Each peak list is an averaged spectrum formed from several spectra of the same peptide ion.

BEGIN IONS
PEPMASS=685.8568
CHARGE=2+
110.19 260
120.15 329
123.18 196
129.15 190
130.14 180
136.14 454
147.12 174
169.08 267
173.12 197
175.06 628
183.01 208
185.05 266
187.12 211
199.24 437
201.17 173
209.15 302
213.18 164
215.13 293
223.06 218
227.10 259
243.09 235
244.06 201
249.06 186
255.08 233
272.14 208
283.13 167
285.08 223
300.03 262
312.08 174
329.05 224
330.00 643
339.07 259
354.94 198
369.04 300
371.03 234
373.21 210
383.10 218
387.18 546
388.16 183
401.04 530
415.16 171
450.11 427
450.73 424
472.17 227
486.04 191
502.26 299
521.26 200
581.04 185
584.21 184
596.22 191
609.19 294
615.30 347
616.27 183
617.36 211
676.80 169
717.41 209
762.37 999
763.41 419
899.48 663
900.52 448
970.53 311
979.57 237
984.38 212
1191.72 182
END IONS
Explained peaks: 120.15 -> immonium F | 175.06 -> y1 | 187.12 -> a2 | 215.13 -> b2 | 312.08 -> b3-H2O | 330.00 -> b3 | 383.10 -> b4-H2O | 387.18 -> y3 | 388.16 -> y3 M+1 | 401.04 -> b4 | 450.11 -> y7 2+ | 472.17 -> b5 | 502.26 -> y4 | 521.26 -> y9 2+ | 609.19 -> b6 | 615.30 -> y5 | 616.27 -> y5 M+1 | 676.80 -> prec-H2O 2+ | 762.37 -> y6 | 763.41 -> y6 M+1 | 899.48 -> y7 | 900.52 -> y7 M+1 | 970.53 -> y8 | 984.38 -> b9
Putative peptide: VDDAAHFLDVIR - 99%
PTMs: none
Chemical formula: C61H95N17O19
Calculated mass: 1369.6990 Da
Intensity explained: 49%
Bonds covered: 9 of 11

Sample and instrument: The material is from Zea mays. MS/MS fragmentation: HCD. The fragment scans are low resolution (about ±0.5 m/z).